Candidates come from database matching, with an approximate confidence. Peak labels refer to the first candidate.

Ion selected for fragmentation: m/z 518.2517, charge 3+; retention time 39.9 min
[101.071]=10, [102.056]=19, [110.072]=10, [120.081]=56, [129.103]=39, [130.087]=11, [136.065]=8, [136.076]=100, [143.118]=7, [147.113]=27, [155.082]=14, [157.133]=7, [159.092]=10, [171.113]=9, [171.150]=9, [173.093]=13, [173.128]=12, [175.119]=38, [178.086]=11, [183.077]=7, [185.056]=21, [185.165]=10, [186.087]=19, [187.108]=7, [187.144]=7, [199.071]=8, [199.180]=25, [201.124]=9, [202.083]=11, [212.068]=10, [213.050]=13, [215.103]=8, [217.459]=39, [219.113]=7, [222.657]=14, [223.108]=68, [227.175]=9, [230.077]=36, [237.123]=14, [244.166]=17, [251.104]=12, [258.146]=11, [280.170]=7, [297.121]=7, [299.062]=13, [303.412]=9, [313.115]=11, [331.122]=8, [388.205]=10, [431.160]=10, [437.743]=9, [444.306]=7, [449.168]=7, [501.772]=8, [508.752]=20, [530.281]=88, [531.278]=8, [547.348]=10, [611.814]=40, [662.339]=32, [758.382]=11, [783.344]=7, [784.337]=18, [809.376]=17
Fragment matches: {"y1 +R": 175.119, "y3 +LR": 444.306, "y3^2": 222.657, "y4^2 +D": 280.170, "y6^2 +SE": 388.205, "y7^2 +V": 437.743, "y8^2 +Q": 501.772, "y9^2 +G": 530.281, "y10^2 +Y": 611.814, "y11^2 +T": 662.339, "b2 +DN": 230.077, "y6-NH3": 758.382, "b2-H2O": 212.068, "b2-NH3": 213.050, "b3-H2O": 313.115, "a2": 202.083, "Imm-Q": 101.071, "Imm-E": 102.056, "Imm-Y": 136.076}
Proposed peptide: DNTYGQVSEDLRR
P(correct): 0.99
Modified residues: none
Elemental formula: C63H101N21O25
Explained intensity: 41%
Backbone bonds with an ion: 9 of 12
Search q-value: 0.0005
Taxon: Mus musculus
Cleavage: one end was not made by the enzyme
Residues whose order the peaks leave open: D1-N2, S8-E9, L11-R12

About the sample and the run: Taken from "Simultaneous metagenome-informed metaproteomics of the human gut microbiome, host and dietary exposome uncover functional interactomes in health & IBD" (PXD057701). Species listed for the study: Homo sapiens and Mus musculus. The digestion used trypsin. These are HCD spectra.